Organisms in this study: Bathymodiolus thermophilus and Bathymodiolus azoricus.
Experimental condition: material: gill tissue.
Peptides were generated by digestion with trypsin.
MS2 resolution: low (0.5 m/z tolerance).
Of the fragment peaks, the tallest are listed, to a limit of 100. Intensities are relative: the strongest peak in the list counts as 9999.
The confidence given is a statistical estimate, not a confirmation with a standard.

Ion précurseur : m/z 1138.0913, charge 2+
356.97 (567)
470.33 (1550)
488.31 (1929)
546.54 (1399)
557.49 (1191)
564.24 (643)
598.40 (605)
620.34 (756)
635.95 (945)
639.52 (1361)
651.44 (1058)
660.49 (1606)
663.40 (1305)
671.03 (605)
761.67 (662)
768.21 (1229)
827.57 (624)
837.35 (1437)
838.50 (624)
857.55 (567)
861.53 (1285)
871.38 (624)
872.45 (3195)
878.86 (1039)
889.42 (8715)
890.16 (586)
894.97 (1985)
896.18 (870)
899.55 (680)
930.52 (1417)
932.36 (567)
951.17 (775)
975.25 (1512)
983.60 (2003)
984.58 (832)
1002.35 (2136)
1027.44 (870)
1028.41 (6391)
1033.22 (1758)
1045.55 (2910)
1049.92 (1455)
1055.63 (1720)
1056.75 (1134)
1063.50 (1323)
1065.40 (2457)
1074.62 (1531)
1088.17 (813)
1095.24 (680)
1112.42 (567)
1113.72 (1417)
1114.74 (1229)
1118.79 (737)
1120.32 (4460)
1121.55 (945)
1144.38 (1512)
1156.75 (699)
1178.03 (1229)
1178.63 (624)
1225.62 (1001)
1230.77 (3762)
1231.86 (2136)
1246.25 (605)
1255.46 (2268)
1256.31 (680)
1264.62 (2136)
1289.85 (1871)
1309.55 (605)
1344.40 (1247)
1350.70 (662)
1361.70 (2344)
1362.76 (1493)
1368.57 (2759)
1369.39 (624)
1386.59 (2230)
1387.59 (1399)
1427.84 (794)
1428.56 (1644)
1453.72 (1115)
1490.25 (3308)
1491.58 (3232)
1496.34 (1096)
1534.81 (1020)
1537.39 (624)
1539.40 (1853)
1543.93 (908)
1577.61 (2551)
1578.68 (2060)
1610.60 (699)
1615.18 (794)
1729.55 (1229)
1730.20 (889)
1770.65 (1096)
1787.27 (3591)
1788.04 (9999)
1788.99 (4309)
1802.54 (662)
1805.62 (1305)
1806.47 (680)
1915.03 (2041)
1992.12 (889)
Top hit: SVGMLPLSEMVEIQTNAAGVTK, probability 99%
Theoretical neutral mass: 2274.1600 Da
Error: +3.6 ppm
Share of listed intensity explained: 42%
Bond coverage: 10 of 21
Measured neutral mass: 2274.168 Da
Residues whose order the peaks leave open: S1-M4, P6-L7, S8-E9, Q14-T15, A17-K22
Marked peaks:
* 356.97 = b4-18
* 470.33 = b5-18
* 488.31 = b5
* 546.54 = y6
* 557.49 = y11-18^2+ or a6
* 660.49 = y7
* 871.38 = y9-18
* 872.45 = y9-17
* 889.42 = y9
* 951.17 = y18^2+
* 1002.35 = y10
* 1027.44 = b10-18
* 1045.55 = b10
* 1144.38 = b11
* 1230.77 = y12
* 1231.86 = y12 M+1
* 1255.46 = b12-18
* 1256.31 = b12-18 M+1
* 1361.70 = y13
* 1362.76 = y13 M+1
* 1368.57 = b13-18
* 1369.39 = b13-18 M+1
* 1386.59 = b13
* 1387.59 = b13 M+1
* 1577.61 = y15
* 1578.68 = y15 M+1
* 1788.04 = y17
* 1788.99 = y17 M+1